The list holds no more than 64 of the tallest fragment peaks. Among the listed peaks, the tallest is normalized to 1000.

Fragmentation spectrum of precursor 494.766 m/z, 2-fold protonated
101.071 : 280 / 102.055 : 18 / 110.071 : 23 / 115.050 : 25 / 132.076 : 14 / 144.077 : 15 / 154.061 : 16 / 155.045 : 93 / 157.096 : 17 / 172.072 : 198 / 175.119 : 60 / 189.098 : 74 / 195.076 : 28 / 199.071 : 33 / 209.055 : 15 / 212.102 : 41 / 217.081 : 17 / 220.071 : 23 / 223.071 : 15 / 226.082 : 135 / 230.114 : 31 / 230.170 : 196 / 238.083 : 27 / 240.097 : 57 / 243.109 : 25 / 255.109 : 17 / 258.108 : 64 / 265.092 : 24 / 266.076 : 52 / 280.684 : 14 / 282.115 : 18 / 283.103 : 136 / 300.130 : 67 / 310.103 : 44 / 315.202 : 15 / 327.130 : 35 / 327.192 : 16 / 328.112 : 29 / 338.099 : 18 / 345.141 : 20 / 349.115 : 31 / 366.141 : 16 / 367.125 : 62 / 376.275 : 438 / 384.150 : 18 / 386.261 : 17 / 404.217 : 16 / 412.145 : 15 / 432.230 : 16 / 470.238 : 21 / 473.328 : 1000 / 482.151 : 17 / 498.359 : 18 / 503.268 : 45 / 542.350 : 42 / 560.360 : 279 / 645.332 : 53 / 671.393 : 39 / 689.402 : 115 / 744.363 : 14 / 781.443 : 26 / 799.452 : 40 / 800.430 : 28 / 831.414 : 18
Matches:
- GNQESPK(tmt) (98%)
Modifications: a TMT 6/10/11-plex tag on K7
Elemental formula: C38[13C]4H70N11[15N]O15
Intensity explained: 74%
Bonds covered: 5 of 6
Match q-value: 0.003
From protein: Fibronectin (FN1, P02751)
Protein positions: 1071-1077
Protein's organism: Homo sapiens
Observed mass: 987.517 Da
Residues whose order the peaks leave open: G1-N2
Peak annotations: 101.071 = immonium Q, 102.055 = immonium E, 144.077 = a2, 154.061 = b2-H2O, 155.045 = b2-NH3, 172.072 = b2, 199.071 = internal ES-H2O, 217.081 = internal ES, 230.114 = internal QE-CO, 230.170 = tag ion, 240.097 = internal QE-H2O, 243.109 = internal NQ, 258.108 = internal QE, 283.103 = b3-NH3, 300.130 = b3, 327.130 = internal QES-H2O, 345.141 = internal QES, 376.275 = y1, 412.145 = b4-NH3, 473.328 = y2, 542.350 = y3-H2O, 560.360 = y3, 671.393 = y4-H2O, 689.402 = y4, 799.452 = y5-H2O, 800.430 = y5-NH3

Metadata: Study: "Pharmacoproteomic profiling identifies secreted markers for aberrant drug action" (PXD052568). Species: Homo sapiens. Sample details: strain: HepaRG. Proteins were proteolysed with trypsin.